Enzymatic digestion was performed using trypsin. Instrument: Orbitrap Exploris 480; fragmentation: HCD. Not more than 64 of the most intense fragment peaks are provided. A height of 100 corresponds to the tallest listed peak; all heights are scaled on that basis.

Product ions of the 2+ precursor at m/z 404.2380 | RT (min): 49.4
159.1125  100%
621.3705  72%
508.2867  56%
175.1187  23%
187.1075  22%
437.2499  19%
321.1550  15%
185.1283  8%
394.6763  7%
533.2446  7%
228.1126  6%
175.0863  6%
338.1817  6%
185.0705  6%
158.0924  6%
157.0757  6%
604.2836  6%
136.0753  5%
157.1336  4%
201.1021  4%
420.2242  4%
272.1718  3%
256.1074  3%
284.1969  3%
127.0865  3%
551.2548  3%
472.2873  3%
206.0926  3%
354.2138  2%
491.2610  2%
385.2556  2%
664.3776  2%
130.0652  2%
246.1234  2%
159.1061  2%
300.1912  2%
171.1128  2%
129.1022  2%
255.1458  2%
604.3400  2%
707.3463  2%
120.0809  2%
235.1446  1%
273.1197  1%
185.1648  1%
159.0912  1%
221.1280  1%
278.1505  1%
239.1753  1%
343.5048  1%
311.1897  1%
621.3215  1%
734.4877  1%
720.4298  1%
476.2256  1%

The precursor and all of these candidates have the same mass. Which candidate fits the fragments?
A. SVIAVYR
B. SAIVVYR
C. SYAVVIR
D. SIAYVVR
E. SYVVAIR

Choose A, SVIAVYR.

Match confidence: very strong
Fragment annotation: imm Y at 136.08, int IA-CO at 157.13, y1-NH3 at 158.09, a2 at 159.11, int AV at 171.11, y1 at 175.12, int IA at 185.13, b2 at 187.11, int VIA at 284.20, b3 at 300.19, y5^2+ at 311.19, y2-NH3 at 321.16, y2 at 338.18, y3-NH3 at 420.22, y3 at 437.25, y4-NH3 at 491.26, y4 at 508.29, y5-NH3 at 604.34, y5 at 621.37